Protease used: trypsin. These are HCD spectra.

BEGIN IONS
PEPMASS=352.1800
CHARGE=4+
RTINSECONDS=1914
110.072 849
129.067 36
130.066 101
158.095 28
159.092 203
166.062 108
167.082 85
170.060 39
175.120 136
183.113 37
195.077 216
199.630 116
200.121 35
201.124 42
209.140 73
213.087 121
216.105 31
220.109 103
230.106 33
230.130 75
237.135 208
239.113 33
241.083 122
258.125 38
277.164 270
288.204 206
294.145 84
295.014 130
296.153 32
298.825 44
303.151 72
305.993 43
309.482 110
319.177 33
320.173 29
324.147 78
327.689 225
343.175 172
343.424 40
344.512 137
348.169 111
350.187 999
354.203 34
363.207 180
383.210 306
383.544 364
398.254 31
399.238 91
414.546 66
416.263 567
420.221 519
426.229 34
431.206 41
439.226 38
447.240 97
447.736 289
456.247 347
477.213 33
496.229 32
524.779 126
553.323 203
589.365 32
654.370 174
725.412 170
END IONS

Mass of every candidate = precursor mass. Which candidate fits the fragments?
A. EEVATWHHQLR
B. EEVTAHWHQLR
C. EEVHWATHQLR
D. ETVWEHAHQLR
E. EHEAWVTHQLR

It's C: EEVHWATHQLR. The b and y ions that match come to 9 for A, 9 for B, 14 for C, 6 for D and 8 for E.

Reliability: 99%
Annotated peaks: y1 = 175.120, y2 = 288.204, y3 = 416.263, y4 = 553.323, y4^2+ = 277.164, y5 = 654.370, y5^2+ = 327.689, y6 = 725.412, y6^2+ = 363.207, y7^2+ = 456.247, y8^2+ = 524.779, y8^3+ = 350.187, y9^3+ = 383.210, y10^3+ = 426.229, y1-NH3 = 158.095, y3-H2O = 398.254, y3-NH3 = 399.238, y3-NH3^2+ = 200.121, y5-NH3^2+ = 319.177, y6-H2O^2+ = 354.203, y7-H2O^2+ = 447.240, y7-NH3^2+ = 447.736, b2-H2O = 241.083, b4-H2O = 477.213, internal-VH-CO = 209.140, internal-WA-CO = 230.130, internal-VH = 237.135, internal-TH = 239.113, internal-WA = 258.125, internal-HW-CO = 296.153, internal-HW = 324.147, internal-HWAT = 496.229, immonium H = 110.072, immonium W = 159.092, y9^3+ iso1 = 383.544